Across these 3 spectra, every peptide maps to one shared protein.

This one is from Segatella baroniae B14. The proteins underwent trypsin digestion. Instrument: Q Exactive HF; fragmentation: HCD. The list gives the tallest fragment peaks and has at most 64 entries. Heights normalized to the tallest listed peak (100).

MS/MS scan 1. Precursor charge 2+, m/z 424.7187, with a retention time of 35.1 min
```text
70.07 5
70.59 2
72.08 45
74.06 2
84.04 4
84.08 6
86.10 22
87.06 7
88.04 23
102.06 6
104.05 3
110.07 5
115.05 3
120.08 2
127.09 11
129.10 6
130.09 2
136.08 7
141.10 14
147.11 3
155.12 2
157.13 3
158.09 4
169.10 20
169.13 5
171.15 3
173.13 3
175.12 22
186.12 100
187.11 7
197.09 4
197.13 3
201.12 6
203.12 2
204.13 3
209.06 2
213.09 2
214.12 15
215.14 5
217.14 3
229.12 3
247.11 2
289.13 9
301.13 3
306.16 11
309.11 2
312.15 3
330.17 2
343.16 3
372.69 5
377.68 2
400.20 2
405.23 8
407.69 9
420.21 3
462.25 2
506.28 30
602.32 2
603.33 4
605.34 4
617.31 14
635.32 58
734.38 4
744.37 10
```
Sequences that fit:
#1 NVETVMR - 99%
What each peak is:
```text
70.07 5 <n/a>
70.59 2 <n/a>
72.08 45 <Imm-V>
74.06 2 <Imm-T>
84.04 4 <Imm-E-H2O>
84.08 6 <n/a>
86.10 22 <n/a>
87.06 7 <a1>
88.04 23 <n/a>
102.06 6 <Imm-E>
104.05 3 <Imm-M>
110.07 5 <n/a>
115.05 3 <n/a>
120.08 2 <n/a>
127.09 11 <n/a>
129.10 6 <n/a>
130.09 2 <n/a>
136.08 7 <n/a>
141.10 14 <n/a>
147.11 3 <n/a>
155.12 2 <n/a>
157.13 3 <n/a>
158.09 4 <y1-NH3>
169.10 20 <n/a>
169.13 5 <n/a>
171.15 3 <n/a>
173.13 3 <internal TV-CO>
175.12 22 <y1>
186.12 100 <a2>
187.11 7 <n/a>
197.09 4 <b2-NH3>
197.13 3 <n/a>
201.12 6 <internal TV>
203.12 2 <n/a>
204.13 3 <n/a>
209.06 2 <n/a>
213.09 2 <n/a>
214.12 15 <b2>
215.14 5 <n/a>
217.14 3 <n/a>
229.12 3 <internal VE>
247.11 2 <n/a>
289.13 9 <y2-NH3>
301.13 3 <n/a>
306.16 11 <y2>
309.11 2 <n/a>
312.15 3 <internal VET-H2O>
330.17 2 <internal VET>
343.16 3 <b3>
372.69 5 <n/a>
377.68 2 <n/a>
400.20 2 <n/a>
405.23 8 <y3>
407.69 9 <n/a>
420.21 3 <n/a>
462.25 2 <n/a>
506.28 30 <y4>
602.32 2 <n/a>
603.33 4 <n/a>
605.34 4 <n/a>
617.31 14 <y5-H2O>
635.32 58 <y5>
734.38 4 <y6>
744.37 10 <n/a>
```

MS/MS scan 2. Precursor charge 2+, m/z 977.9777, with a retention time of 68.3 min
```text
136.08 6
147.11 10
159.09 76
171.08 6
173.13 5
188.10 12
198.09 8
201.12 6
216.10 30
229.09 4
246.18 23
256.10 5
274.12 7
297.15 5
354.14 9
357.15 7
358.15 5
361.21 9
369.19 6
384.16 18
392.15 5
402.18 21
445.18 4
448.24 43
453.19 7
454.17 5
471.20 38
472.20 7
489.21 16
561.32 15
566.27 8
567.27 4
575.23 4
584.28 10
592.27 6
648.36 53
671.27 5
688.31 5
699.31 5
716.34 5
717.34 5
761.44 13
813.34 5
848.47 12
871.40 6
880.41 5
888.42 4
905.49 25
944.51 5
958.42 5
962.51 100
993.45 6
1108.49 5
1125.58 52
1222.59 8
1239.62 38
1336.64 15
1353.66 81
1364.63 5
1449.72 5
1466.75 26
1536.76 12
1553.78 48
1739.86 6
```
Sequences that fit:
#1 NTWSINNYGGSISISDVK - 99%
What each peak is:
```text
136.08 6 <Imm-Y>
147.11 10 <y1>
159.09 76 <Imm-W>
171.08 6 <n/a>
173.13 5 <internal SI-CO>
188.10 12 <a2>
198.09 8 <b2-H2O>
201.12 6 <internal SI>
216.10 30 <b2>
229.09 4 <internal NN>
246.18 23 <y2>
256.10 5 <n/a>
274.12 7 <internal WS>
297.15 5 <n/a>
354.14 9 <n/a>
357.15 7 <n/a>
358.15 5 <n/a>
361.21 9 <y3>
369.19 6 <n/a>
384.16 18 <b3-H2O>
392.15 5 <internal NNY>
402.18 21 <b3>
445.18 4 <n/a>
448.24 43 <y4>
453.19 7 <n/a>
454.17 5 <n/a>
471.20 38 <b4-H2O>
472.20 7 <n/a>
489.21 16 <b4>
561.32 15 <y5>
566.27 8 <n/a>
567.27 4 <n/a>
575.23 4 <n/a>
584.28 10 <b5-H2O>
592.27 6 <n/a>
648.36 53 <y6>
671.27 5 <n/a>
688.31 5 <n/a>
699.31 5 <b6-NH3>
716.34 5 <b6>
717.34 5 <n/a>
761.44 13 <y7>
813.34 5 <n/a>
848.47 12 <y8>
871.40 6 <n/a>
880.41 5 <n/a>
888.42 4 <n/a>
905.49 25 <y9>
944.51 5 <y10-H2O>
958.42 5 <n/a>
962.51 100 <y10>
993.45 6 <n/a>
1108.49 5 <n/a>
1125.58 52 <y11>
1222.59 8 <y12-NH3>
1239.62 38 <y12>
1336.64 15 <y13-NH3>
1353.66 81 <y13>
1364.63 5 <n/a>
1449.72 5 <y14-NH3>
1466.75 26 <y14>
1536.76 12 <y15-NH3>
1553.78 48 <y15>
1739.86 6 <y16>
```

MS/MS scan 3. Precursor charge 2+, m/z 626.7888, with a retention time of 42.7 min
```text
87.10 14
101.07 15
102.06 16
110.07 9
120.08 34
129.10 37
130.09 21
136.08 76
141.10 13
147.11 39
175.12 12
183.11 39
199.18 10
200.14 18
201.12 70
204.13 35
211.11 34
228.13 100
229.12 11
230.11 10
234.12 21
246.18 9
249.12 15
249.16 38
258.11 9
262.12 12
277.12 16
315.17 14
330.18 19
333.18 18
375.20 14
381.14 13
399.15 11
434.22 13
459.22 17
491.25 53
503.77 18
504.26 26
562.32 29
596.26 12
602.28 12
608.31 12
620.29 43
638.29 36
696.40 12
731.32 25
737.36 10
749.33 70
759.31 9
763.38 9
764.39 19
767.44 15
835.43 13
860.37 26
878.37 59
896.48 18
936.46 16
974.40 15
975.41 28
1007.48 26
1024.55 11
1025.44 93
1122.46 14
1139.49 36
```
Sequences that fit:
#1 INFEEEGTEGK - 99%
What each peak is:
```text
87.10 14 <n/a>
101.07 15 <n/a>
102.06 16 <Imm-E>
110.07 9 <n/a>
120.08 34 <Imm-F>
129.10 37 <y1-H2O>
130.09 21 <y1-NH3>
136.08 76 <n/a>
141.10 13 <n/a>
147.11 39 <y1>
175.12 12 <n/a>
183.11 39 <n/a>
199.18 10 <n/a>
200.14 18 <a2>
201.12 70 <n/a>
204.13 35 <y2>
211.11 34 <b2-NH3>
228.13 100 <b2>
229.12 11 <n/a>
230.11 10 <n/a>
234.12 21 <n/a>
246.18 9 <n/a>
249.12 15 <internal FE-CO>
249.16 38 <n/a>
258.11 9 <n/a>
262.12 12 <n/a>
277.12 16 <internal FE>
315.17 14 <y3-H2O>
330.18 19 <n/a>
333.18 18 <y3>
375.20 14 <b3>
381.14 13 <n/a>
399.15 11 <n/a>
434.22 13 <y4>
459.22 17 <n/a>
491.25 53 <y5>
503.77 18 <n/a>
504.26 26 <n/a>
562.32 29 <n/a>
596.26 12 <n/a>
602.28 12 <y6-H2O>
608.31 12 <n/a>
620.29 43 <y6>
638.29 36 <n/a>
696.40 12 <n/a>
731.32 25 <y7-H2O>
737.36 10 <n/a>
749.33 70 <y7>
759.31 9 <n/a>
763.38 9 <n/a>
764.39 19 <n/a>
767.44 15 <n/a>
835.43 13 <n/a>
860.37 26 <y8-H2O>
878.37 59 <y8>
896.48 18 <n/a>
936.46 16 <n/a>
974.40 15 <n/a>
975.41 28 <n/a>
1007.48 26 <n/a>
1024.55 11 <n/a>
1025.44 93 <y9>
1122.46 14 <y10-NH3>
1139.49 36 <y10>
```
Probably co-isolated: DIQEAHELAVK (2+), giving b2 at 229.12, y2 at 246.18, y6 at 696.40, y7 at 767.44, y8 at 896.48, b9 at 1007.48, y9 at 1024.55

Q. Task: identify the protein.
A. beta-fructofuranosidase (PBR_2403, D8DUL0).

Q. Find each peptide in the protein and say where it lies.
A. NVETVMR (147-153), INFEEEGTEGK (447-457), NTWSINNYGGSISISDVK (507-524).

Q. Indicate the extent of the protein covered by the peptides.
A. The sequence coverage is 36 of 528 residues, equal to 7%.